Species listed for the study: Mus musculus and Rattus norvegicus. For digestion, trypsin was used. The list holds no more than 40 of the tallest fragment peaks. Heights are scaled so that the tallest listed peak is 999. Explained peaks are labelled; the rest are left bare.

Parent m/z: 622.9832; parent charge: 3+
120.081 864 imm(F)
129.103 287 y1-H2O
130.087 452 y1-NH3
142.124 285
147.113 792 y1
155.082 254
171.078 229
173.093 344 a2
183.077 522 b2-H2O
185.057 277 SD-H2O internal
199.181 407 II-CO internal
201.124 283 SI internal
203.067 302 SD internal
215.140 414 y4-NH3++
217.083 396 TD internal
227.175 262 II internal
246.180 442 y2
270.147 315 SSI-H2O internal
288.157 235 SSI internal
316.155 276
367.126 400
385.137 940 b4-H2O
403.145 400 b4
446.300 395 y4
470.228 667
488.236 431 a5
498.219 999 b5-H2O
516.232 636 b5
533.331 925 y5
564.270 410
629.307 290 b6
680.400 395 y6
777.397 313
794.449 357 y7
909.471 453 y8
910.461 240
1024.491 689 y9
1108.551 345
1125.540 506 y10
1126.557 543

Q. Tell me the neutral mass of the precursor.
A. Evaluating 3 × (m/z − 1.00728) gives 1865.928 Da.

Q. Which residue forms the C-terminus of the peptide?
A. That is lysine (K).

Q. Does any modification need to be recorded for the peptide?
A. No modifications to list.

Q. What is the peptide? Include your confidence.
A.
1) EASDIILTDDNFSSIVK [99%]

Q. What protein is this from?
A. Plasma membrane calcium-transporting ATPase 2 (Atp2b2, Q9R0K7, Mus musculus), residues 802 to 818; number of other genes with the same peptide: 1.

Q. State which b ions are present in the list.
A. b4, b5 and b6.

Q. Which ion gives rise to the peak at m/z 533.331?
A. The signal at m/z 533.331 corresponds to y5, namely the last 5 residues (SSIVK), charge 1+.